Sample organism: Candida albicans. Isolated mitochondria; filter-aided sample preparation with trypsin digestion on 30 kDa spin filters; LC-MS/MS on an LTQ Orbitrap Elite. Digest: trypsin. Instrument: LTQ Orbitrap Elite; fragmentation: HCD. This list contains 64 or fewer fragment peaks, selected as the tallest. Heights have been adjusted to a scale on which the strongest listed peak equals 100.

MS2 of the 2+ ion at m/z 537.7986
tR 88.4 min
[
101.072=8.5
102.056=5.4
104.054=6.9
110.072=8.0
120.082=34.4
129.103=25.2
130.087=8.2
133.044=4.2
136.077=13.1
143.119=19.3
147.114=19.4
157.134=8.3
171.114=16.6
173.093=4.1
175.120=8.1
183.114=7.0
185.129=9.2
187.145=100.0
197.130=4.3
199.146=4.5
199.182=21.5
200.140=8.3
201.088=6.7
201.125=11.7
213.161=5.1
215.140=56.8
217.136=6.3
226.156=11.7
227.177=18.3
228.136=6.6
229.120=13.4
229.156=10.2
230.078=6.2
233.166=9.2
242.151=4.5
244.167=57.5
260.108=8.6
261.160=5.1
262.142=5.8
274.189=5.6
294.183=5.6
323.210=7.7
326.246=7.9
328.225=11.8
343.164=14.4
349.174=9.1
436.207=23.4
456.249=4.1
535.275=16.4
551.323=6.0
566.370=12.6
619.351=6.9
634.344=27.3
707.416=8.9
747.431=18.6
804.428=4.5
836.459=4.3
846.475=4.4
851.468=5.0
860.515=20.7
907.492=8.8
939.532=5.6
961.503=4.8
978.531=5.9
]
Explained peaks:
147.11 → y1
244.17 → y2
619.35 → y5
846.48 → y7
961.50 → y8
229.12 → b2
343.16 → b3
456.25 → b4
129.10 → y1-H2O
130.09 → y1-NH3
226.16 → y2-H2O
551.32 → b5-H2O
201.13 → a2
120.08 → imm(F)
Interpretation: IDNILFDPK
Match confidence: 99%
Modified residues: none
Bond coverage: 6 of 8
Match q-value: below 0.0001
Measured neutral mass: 1073.583 Da
Another precursor seems to contribute: TLLIVVSSDK, 2+, precursor 537.83. Ions: b2 215.14, y2 262.14, b3 328.23, y3 349.17, y4 436.21, y5 535.28, y6 634.34, y7 747.43, y8 860.52